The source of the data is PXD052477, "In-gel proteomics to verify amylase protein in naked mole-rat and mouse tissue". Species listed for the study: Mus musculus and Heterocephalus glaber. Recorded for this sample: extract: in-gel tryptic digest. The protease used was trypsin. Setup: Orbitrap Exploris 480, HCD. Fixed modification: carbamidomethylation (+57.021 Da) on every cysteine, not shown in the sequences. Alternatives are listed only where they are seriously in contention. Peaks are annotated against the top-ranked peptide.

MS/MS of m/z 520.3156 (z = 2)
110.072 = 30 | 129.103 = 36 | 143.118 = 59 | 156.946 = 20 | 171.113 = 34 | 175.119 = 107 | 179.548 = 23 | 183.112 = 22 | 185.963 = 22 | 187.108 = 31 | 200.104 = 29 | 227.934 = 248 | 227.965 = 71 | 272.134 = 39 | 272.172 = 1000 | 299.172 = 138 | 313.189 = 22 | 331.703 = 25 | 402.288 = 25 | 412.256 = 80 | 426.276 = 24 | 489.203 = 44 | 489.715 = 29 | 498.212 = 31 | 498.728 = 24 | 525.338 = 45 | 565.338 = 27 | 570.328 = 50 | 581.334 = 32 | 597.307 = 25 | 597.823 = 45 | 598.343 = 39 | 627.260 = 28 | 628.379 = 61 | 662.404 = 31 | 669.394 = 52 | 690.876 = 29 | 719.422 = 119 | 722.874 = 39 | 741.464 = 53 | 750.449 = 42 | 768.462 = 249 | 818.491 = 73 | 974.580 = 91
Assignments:
  272.172 y(2)
  768.462 b(7)
  299.172 b(3)
  175.119 y(1)
  412.256 b(4)
  628.379 y(5)
  143.118 a(2)
  741.464 y(6)
  525.338 b(5)
  750.449 b(7)-H2O
  171.113 b(2)
  200.104 AQ internal
  313.189 AQL internal
Rank 1: VAQLLKDPR 0.99
Formula: C46H82N14O13 | Monoisotopic mass: 1038.6186 Da | Matched intensity: 57% | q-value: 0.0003
Likely co-fragmented peptide: IDAM(ox)HGVVGPYVRK (3+, m/z 519.95): y(5) 662.404, y(6) 719.422, y(7) 818.491, y(9) 974.580